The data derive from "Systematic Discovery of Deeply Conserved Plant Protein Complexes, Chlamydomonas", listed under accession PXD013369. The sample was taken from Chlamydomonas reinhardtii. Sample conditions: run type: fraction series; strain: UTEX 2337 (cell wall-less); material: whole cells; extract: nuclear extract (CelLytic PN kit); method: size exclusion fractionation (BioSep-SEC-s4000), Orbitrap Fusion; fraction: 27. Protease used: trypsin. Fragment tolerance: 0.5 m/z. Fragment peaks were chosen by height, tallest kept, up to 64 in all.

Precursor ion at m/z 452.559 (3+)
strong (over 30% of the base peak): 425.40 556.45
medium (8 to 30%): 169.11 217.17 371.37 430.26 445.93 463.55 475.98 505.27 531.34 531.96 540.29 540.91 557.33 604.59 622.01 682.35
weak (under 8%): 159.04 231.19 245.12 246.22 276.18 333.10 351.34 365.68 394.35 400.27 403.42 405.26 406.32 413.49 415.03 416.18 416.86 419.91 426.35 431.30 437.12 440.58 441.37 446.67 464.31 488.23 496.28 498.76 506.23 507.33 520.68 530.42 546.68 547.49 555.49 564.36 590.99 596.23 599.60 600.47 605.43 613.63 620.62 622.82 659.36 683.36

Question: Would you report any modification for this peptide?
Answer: None.

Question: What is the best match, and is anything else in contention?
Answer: IMWSHRDPSAR 0.99

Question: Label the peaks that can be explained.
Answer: 556.45 is y9^2, 622.01 is y10^2, 430.26 is y4, 463.55 is y8^2 or b7^2, 217.17 is a2, 245.12 is b2, 351.34 is y6^2, 419.91 is y7^2

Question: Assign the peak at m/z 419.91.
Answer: You are looking at y7^2 at m/z 419.91, which corresponds to the last 7 residues (HRDPSAR), charge 2+.